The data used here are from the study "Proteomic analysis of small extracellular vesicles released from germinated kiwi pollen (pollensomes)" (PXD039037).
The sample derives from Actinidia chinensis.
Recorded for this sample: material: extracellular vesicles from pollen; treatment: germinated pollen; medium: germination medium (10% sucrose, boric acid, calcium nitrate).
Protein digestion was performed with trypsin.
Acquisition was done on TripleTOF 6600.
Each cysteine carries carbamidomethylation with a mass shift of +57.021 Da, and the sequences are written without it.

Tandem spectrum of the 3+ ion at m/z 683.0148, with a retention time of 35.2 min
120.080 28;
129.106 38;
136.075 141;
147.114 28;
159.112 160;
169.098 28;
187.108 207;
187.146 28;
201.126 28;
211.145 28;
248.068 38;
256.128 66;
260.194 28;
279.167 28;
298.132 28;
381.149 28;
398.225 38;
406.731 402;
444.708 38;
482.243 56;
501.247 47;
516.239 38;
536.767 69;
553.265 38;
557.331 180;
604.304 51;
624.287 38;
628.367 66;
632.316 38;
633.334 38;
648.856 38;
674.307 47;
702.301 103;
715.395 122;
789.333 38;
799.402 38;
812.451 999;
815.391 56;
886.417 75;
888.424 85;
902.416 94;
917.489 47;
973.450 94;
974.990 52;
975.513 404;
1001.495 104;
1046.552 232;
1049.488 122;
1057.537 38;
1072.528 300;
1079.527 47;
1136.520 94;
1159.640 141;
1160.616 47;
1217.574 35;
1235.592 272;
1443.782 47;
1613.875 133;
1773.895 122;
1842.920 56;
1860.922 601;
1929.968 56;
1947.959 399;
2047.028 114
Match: VSSCGLFHIAYPSAPEALK, confident, 99%
Formula: C93H143N23O27S | Theoretical neutral mass: 2046.0244 Da | Backbone bonds with an ion: 15 of 18 | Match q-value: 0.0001 | Observed mass: 2046.023 Da | Residues the ladder does not order: G5-L6, P15-A17
Fragment annotation:
147.114	y1
260.194	y2
557.331	y5
279.167	y5^2
628.367	y6
715.395	y7
812.451	y8
406.731	y8^2
975.513	y9
1046.552	y10
1159.640	y11
648.856	y12^2
1443.782	y13
1613.875	y15
1773.895	y16
1860.922	y17
1947.959	y18
187.108	b2
444.708	b8^2
1001.495	b9
501.247	b9^2
1072.528	b10
536.767	b10^2
1235.592	b11
1842.920	y17-18
1929.968	y18-18
169.098	b2-18
256.128	b3-18
1217.574	b11-18
159.112	a2
2047.028	precursor
553.265	PSAPEA internal
120.080	F immonium
136.075	Y immonium